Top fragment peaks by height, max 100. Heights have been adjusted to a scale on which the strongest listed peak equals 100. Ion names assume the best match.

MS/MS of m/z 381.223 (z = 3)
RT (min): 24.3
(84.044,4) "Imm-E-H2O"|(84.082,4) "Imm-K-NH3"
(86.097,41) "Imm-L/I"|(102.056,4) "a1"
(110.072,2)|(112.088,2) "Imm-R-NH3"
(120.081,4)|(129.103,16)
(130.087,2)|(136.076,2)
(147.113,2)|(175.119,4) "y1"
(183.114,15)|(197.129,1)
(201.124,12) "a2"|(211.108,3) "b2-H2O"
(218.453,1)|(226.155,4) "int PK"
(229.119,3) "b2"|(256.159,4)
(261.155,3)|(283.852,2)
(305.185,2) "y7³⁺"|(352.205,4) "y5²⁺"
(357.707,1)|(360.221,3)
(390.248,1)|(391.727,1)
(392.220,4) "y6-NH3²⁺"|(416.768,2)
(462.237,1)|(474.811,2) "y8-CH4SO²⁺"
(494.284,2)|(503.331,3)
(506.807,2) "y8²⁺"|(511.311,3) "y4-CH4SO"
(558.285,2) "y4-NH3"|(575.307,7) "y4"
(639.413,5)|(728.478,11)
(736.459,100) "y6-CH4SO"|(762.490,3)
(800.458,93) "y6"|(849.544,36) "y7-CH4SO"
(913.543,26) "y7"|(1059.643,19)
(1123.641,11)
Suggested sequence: EVLPKPRM(+15.99)R
Match probability: 99%
Modified residues: oxidation on M8; Chemical formula: C49H88N16O13S; Calculated mass: 1140.6437 Da; Explained intensity: 76%; Organism: Homo sapiens; Measured neutral mass: 1140.647 Da

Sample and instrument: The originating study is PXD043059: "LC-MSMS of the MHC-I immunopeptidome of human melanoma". The material is from Homo sapiens. These peptides were analyzed without prior protease digestion. Acquisition was done on orbitrap.